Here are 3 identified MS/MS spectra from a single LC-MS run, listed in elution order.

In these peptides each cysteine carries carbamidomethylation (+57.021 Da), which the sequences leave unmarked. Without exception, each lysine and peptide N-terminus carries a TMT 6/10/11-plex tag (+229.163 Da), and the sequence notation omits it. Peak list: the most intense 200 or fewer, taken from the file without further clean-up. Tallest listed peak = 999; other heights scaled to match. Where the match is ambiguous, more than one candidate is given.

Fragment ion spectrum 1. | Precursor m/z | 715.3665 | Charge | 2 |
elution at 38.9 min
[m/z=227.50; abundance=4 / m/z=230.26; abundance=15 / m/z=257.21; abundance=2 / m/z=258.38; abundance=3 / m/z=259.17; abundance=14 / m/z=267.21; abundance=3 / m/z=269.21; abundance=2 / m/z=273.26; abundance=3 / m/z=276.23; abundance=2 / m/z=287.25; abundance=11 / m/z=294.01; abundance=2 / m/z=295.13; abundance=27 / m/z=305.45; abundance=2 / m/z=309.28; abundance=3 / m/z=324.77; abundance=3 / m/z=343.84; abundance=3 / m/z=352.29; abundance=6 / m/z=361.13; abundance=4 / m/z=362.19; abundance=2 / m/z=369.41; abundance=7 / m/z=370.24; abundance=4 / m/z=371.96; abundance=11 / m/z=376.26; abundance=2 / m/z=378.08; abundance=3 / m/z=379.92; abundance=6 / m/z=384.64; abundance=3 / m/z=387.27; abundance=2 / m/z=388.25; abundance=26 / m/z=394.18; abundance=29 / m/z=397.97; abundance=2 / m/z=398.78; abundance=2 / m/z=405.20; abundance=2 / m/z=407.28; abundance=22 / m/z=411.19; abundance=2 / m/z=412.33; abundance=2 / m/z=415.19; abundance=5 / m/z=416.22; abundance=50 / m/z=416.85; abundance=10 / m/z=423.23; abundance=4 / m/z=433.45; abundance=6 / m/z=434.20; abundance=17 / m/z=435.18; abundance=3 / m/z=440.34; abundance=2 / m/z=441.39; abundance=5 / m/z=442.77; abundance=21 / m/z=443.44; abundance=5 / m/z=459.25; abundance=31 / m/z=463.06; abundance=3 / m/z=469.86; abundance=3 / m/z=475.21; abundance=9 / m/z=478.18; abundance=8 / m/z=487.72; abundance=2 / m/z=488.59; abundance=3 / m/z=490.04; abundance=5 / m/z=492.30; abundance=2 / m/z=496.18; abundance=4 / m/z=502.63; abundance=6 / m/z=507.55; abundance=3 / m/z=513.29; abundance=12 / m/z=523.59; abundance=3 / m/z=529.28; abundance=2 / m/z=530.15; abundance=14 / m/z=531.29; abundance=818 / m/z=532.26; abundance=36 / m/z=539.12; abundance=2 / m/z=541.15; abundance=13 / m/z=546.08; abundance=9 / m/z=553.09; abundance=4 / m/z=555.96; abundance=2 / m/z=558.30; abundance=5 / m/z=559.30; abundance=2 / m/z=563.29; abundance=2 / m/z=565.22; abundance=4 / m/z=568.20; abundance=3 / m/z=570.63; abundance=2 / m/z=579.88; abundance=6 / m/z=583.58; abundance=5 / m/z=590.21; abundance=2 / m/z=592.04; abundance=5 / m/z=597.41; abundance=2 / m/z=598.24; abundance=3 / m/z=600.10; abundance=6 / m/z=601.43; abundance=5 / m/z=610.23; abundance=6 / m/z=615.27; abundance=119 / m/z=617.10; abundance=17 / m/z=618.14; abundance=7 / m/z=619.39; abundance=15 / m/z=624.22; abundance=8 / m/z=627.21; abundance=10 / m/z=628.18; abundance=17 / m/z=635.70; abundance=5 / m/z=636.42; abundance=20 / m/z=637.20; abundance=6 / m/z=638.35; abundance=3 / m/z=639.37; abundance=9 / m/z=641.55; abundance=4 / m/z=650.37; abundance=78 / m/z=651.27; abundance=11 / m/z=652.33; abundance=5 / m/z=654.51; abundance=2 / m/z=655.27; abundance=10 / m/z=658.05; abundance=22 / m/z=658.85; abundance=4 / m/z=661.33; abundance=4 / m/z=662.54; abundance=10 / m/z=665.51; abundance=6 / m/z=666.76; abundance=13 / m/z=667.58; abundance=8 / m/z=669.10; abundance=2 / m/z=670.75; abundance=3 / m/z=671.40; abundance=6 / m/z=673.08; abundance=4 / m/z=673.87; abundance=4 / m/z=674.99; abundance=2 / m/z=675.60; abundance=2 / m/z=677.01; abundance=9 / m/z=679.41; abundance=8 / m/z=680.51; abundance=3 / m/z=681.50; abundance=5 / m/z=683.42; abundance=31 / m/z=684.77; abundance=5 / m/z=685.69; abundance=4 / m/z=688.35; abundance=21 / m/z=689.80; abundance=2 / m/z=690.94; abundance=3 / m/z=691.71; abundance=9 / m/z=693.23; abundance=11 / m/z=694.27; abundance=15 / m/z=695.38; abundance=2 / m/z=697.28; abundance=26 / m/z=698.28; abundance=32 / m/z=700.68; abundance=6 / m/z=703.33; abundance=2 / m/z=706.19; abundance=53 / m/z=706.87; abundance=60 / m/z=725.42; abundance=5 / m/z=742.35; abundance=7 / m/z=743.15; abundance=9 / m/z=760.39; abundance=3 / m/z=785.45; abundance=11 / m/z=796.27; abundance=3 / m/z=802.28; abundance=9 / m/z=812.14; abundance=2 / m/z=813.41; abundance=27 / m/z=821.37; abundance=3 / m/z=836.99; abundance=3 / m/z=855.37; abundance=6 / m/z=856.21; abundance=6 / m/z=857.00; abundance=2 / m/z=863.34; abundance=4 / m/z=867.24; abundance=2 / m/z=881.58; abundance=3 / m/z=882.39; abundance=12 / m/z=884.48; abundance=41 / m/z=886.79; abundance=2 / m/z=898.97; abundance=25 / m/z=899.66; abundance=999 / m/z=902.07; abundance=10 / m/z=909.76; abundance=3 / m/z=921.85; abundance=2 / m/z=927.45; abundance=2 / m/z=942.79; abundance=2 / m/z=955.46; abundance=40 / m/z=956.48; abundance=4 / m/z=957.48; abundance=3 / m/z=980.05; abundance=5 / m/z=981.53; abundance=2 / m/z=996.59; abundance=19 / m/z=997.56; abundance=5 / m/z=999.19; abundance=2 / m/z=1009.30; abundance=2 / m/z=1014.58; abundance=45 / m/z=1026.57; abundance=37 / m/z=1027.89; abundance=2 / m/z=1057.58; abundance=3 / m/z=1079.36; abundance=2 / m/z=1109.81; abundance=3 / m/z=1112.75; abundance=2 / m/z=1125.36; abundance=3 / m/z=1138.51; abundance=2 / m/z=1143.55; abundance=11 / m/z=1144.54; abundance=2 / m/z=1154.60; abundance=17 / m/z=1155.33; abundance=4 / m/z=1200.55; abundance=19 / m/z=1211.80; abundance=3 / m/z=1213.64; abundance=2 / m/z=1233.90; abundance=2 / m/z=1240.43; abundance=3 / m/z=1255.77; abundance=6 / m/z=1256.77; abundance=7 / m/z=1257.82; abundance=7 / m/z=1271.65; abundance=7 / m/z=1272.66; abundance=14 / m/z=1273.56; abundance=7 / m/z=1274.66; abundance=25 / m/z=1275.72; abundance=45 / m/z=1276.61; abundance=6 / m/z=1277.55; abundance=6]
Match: GEDPNAAAAQTR
Posterior probability: 99%
Theoretical neutral mass: 1428.7160 Da; Precursor mass error: +1.7 ppm; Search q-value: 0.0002
Peaks accounted for:
688.35 y7
899.66 y9
1014.58 y10
416.22 b2
531.29 b3
813.41 b6
884.48 b7
955.46 b8
1026.57 b9
388.25 a2
532.26 b3 iso1
956.48 b8 iso1

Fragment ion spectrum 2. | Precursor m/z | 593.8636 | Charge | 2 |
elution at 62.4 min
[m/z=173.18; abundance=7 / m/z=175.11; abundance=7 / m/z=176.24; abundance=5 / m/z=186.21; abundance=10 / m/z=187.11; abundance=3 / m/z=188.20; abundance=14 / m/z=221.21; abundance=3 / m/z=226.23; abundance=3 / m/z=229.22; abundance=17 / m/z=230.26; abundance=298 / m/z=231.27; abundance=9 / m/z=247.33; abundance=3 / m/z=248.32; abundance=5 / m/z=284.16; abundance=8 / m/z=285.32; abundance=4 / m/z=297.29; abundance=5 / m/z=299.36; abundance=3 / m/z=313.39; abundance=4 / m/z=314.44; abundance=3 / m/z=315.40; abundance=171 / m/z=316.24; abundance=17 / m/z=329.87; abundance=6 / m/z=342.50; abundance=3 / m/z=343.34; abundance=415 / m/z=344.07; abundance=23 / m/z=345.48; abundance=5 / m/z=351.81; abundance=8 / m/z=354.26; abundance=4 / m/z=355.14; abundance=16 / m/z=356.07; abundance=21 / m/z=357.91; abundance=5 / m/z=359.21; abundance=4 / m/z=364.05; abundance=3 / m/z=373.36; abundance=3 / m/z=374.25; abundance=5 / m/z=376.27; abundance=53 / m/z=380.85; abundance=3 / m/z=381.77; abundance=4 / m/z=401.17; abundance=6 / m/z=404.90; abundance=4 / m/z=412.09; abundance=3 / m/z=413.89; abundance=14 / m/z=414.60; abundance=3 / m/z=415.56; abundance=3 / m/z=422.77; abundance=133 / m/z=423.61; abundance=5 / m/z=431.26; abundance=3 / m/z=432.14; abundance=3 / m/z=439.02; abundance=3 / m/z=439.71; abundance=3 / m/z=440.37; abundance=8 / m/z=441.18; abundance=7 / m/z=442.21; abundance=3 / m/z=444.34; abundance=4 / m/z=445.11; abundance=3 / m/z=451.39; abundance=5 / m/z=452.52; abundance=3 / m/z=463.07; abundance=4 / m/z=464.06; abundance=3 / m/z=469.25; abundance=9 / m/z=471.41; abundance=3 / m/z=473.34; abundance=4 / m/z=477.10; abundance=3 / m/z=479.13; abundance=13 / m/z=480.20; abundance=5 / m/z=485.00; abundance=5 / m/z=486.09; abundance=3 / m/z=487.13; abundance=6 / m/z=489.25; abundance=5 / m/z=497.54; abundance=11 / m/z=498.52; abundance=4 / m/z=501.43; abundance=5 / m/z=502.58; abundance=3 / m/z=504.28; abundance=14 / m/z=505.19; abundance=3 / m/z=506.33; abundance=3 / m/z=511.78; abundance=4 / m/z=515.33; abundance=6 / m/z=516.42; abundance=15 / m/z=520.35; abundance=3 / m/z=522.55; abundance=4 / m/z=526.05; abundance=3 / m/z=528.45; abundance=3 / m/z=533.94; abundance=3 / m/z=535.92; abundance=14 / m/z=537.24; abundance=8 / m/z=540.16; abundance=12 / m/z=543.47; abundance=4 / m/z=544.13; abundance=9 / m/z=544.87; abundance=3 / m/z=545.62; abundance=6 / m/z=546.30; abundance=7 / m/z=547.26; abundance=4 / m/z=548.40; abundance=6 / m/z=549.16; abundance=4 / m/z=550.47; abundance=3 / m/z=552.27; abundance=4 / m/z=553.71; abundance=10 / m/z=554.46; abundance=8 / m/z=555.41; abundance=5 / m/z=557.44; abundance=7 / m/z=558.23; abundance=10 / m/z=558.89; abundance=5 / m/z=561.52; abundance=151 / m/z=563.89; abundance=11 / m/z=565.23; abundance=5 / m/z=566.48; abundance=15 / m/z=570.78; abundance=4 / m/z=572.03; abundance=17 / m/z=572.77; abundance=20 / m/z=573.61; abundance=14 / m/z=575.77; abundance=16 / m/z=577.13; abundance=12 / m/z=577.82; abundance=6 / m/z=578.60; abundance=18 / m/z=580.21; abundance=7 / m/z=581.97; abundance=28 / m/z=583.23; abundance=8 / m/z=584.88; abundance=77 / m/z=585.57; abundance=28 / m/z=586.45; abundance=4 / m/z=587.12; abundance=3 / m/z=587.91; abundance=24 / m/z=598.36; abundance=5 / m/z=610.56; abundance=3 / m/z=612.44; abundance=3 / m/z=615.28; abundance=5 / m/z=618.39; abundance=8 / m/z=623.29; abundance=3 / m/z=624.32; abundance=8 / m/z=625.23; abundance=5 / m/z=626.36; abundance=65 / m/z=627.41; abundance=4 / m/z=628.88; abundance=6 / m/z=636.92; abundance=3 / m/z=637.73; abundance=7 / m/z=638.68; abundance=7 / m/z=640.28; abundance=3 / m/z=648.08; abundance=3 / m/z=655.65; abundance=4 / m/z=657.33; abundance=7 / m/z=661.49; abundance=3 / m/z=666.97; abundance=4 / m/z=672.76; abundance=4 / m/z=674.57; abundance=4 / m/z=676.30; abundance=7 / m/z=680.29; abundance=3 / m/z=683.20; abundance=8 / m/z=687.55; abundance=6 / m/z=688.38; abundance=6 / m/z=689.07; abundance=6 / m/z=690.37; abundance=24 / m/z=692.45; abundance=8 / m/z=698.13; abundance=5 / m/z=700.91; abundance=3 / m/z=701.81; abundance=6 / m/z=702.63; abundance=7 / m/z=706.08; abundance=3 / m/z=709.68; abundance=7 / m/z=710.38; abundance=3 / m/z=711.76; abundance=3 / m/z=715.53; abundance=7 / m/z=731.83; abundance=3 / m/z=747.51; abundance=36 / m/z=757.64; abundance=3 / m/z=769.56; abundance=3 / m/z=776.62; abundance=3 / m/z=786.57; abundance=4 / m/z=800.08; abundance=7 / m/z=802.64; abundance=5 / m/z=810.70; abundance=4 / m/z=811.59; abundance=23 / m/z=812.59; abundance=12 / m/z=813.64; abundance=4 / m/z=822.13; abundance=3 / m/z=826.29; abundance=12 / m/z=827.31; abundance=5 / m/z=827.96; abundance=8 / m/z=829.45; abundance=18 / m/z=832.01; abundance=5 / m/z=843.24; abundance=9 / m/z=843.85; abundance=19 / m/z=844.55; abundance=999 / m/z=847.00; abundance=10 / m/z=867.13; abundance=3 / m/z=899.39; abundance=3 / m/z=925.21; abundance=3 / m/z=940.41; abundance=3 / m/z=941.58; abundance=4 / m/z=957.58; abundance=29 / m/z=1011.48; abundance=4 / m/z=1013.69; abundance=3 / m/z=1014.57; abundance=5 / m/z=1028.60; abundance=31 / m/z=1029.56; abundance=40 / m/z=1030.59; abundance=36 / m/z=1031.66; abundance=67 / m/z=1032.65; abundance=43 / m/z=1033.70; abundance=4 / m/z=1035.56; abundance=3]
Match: LPGEGQK
Posterior probability: 99%
Theoretical neutral mass: 1185.7123 Da; Precursor mass error: +0.3 ppm; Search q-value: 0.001
Peaks accounted for:
376.27 y1
561.52 y3
690.37 y4
747.51 y5
844.55 y6
422.77 y6²⁺
343.34 b1
626.36 b4
811.59 b6
315.40 a1
584.88 parent-H2O²⁺
627.41 b4 iso1
812.59 b6 iso1

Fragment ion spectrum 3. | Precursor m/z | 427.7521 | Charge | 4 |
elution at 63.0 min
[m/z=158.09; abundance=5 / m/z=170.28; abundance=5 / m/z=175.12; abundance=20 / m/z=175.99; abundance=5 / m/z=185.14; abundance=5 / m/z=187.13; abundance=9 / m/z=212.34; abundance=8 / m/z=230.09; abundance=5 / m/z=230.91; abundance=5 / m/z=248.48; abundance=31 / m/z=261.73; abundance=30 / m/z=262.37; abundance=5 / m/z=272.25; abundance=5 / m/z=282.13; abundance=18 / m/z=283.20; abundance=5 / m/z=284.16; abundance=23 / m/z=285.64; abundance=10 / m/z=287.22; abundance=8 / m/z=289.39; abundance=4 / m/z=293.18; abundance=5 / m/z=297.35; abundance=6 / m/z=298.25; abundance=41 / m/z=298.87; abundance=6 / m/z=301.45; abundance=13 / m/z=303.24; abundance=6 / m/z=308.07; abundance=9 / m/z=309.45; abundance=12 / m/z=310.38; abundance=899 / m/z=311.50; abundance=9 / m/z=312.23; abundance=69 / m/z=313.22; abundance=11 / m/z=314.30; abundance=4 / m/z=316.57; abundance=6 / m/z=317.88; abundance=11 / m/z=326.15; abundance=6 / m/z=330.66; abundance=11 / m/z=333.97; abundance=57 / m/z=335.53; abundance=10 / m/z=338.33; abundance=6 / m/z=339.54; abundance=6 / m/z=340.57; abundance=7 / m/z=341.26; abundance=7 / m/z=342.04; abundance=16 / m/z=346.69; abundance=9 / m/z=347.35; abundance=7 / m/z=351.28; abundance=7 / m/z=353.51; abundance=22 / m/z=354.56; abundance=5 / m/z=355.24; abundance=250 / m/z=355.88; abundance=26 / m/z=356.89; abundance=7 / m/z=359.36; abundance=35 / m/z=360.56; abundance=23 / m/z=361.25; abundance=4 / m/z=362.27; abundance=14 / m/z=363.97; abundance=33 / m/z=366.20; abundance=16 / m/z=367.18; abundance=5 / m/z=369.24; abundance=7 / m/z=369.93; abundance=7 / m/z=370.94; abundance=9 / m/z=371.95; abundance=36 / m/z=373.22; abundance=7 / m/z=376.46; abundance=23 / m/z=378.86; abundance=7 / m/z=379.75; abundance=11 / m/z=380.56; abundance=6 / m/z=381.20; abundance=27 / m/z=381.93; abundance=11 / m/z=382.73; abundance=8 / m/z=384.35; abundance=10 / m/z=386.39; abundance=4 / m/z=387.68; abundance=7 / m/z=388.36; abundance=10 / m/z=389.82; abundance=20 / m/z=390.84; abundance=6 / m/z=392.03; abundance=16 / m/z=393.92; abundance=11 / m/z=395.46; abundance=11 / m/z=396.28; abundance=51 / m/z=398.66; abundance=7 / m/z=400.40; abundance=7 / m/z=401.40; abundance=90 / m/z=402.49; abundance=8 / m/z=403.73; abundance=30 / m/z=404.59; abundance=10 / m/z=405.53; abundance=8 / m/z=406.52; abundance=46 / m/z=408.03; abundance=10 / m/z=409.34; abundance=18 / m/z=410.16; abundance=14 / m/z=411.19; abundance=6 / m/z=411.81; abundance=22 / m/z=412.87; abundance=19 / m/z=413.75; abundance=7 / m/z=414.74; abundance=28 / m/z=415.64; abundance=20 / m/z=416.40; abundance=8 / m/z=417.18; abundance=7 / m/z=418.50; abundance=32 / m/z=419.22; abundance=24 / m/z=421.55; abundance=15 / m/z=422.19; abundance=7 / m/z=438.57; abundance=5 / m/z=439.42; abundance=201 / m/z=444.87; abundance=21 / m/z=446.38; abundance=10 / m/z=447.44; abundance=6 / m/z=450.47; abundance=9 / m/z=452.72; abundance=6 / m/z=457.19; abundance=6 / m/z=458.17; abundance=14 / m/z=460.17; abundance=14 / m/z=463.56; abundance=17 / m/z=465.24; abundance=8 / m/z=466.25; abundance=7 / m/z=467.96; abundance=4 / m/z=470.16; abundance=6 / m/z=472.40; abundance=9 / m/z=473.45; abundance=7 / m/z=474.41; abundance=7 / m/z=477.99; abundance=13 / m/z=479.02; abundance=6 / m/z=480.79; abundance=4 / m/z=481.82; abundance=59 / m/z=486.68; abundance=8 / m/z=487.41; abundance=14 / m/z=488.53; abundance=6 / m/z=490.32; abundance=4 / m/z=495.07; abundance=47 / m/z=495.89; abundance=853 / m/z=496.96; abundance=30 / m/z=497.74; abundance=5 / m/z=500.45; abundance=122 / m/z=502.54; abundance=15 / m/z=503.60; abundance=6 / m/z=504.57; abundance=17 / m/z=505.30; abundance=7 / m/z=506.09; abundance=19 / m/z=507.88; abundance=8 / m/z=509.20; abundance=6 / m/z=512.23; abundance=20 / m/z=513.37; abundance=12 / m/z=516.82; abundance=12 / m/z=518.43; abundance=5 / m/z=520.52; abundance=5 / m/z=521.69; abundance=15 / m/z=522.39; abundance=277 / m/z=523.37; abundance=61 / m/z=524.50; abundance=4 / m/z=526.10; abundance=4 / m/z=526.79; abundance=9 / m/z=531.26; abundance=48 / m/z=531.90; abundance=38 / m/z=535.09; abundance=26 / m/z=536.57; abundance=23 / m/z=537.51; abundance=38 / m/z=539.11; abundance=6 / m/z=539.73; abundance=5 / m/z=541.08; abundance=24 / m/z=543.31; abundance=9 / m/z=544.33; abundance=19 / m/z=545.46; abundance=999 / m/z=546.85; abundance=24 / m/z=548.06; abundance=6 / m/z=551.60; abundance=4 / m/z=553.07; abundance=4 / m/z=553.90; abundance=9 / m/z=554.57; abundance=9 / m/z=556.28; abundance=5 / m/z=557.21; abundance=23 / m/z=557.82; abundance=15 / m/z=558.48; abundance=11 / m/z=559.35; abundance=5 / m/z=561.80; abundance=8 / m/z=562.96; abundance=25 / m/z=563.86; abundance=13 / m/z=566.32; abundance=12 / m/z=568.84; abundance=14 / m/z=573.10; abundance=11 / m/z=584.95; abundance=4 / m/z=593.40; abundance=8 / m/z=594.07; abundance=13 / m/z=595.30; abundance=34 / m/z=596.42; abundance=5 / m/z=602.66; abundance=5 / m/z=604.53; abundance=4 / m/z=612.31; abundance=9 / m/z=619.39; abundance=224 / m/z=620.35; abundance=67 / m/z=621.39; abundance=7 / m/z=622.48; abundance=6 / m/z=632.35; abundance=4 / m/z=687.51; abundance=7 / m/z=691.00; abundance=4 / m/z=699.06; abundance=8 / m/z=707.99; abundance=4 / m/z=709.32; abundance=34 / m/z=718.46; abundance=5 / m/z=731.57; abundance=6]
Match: EVHNPALVPPIHR
Posterior probability: 99%
Theoretical neutral mass: 1706.9783 Da; Precursor mass error: +0.6 ppm; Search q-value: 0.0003
Peaks accounted for:
312.23 y2
522.39 y4
619.39 y5
310.38 y5²⁺
500.45 y9²⁺
359.36 b1
595.30 b3
709.32 b4
355.24 b4²⁺
439.42 b6²⁺
495.89 b7²⁺
545.46 b8²⁺
523.37 y4 iso1
596.42 b3 iso1
620.35 y5 iso1

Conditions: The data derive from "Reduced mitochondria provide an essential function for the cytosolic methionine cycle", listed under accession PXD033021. Taxonomy: Paratrimastix pyriformis. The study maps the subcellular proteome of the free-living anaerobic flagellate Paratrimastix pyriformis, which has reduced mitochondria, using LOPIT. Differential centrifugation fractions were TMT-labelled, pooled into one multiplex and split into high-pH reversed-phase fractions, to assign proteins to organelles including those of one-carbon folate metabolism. Experimental condition: material: cells; tmt channels: differential centrifugation subcellular fractions (LOPIT). The enzyme used for digestion was trypsin. Mass spectrometer Orbitrap Fusion, fragmentation CID. Low-resolution MS/MS; allow 0.5 m/z on fragment masses.